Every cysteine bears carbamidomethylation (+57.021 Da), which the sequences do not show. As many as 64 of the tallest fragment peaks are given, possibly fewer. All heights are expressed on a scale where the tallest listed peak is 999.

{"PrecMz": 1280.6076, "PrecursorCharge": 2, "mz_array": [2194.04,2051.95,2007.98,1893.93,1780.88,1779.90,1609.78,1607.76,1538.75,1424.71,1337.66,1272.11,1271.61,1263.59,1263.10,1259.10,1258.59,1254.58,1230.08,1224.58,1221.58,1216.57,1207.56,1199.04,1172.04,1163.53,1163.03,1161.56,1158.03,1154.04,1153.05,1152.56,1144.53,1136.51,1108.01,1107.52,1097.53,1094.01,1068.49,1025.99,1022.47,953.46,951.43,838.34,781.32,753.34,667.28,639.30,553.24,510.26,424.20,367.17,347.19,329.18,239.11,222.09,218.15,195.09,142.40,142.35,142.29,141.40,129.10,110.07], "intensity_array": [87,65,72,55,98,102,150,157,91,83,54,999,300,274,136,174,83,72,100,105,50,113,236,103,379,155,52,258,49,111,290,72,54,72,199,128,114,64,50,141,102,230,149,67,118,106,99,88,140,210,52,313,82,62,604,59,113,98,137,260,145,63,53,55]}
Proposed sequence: THQGENNGLANSIRDSLNEYEAK 0.99
Theoretical neutral mass: 2559.1950 Da | Cleavages seen: 21 of 22 | Protein match: Laminin subunit alpha-3 (LAMA3, Q16787) | Location: 2012-2034 | Protein's organism: Homo sapiens
Marked peaks:
- 218.15: y2
- 347.19: y3
- 510.26: y4
- 639.30: y5
- 753.34: y6
- 953.46: y8
- 1068.49: y9
- 1224.58: y10
- 1337.66: y11
- 1424.71: y12
- 1538.75: y13
- 1609.78: y14
- 1779.90: y16
- 1893.93: y17
- 2007.98: y18
- 2194.04: y20
- 1097.53: y20++
- 1161.56: y21++
- 1230.08: y22++
- 239.11: b2
- 367.17: b3
- 424.20: b4
- 553.24: b5
- 667.28: b6
- 781.32: b7
- 838.34: b8
- 951.43: b9
- 1022.47: b10
- 1136.51: b11
- 1607.76: b15
- 1025.99: b19++
- 1107.52: b20++
- 1172.04: b21++
- 1207.56: b22++
- 129.10: y1-H2O
- 329.18: y3-H2O
- 1152.56: y21-H2O++
- 1153.05: y21-NH3++
- 1221.58: y22-NH3++
- 1163.03: b21-H2O++
- 1163.53: b21-NH3++
- 1199.04: b22-NH3++
- 1271.61: precursor-H2O++
- 1272.11: precursor-NH3++
- 110.07: imm H

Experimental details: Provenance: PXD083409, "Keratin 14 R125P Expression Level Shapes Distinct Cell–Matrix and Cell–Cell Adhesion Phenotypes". The sample was obtained from Homo sapiens. Recorded for this sample: material: integrin adhesion complexes from keratinocytes; time: 72 h culture; extract: DTBP-crosslinked integrin adhesion complex isolation, in-gel trypsin digestion. The protease here was trypsin. Instrument = Q Exactive HF.